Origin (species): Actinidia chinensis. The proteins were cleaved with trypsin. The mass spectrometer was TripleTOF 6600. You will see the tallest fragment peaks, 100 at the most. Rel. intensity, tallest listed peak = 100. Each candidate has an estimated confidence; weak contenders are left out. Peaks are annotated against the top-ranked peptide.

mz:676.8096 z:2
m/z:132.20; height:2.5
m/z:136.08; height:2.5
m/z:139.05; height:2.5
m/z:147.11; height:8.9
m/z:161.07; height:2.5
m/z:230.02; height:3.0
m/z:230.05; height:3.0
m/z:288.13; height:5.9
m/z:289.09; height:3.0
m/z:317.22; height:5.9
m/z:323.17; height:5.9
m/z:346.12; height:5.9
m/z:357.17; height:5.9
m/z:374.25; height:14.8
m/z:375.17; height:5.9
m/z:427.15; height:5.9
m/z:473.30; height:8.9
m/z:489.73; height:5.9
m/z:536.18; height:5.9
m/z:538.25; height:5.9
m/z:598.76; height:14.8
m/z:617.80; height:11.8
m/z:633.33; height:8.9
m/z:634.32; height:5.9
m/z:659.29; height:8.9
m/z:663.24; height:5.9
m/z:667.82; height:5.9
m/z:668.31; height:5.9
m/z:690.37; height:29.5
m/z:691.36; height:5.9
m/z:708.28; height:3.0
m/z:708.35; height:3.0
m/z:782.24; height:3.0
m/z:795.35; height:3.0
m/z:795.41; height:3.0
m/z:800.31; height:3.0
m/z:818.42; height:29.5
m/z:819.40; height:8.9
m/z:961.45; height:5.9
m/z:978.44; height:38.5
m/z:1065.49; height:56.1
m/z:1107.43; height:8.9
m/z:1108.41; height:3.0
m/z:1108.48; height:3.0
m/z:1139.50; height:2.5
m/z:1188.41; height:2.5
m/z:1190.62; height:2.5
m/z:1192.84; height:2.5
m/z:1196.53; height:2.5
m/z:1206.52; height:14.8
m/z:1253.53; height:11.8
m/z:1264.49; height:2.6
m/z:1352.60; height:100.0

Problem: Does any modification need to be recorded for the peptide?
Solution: Yes. Modification(s): carbamidomethylation on C5 and carbamidomethylation on C8.

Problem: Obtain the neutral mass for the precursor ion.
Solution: The value is 1351.605 Da, the product of (m/z − 1.00728) and 2.

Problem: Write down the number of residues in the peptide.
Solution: It contains 13 residues.

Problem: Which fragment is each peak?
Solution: y1 (147.11); y3 (317.22); y4 (374.25); y6 (633.33); y7 (690.37); y8 (818.42); y9 (978.44); y9 2+ (489.73); y10 (1065.49); y11 (1196.53); y11 2+ (598.76); y12 (1253.53); b3 (288.13); b4 (375.17); b11 (1107.43); b12 (1206.52); precursor-H2O 2+ (667.82); precursor-NH3 2+ (668.31); precursor (1352.60)

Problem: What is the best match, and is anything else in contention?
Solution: VGMSC[+57.0215]QGC[+57.0215]VGAVK (prob. 99%)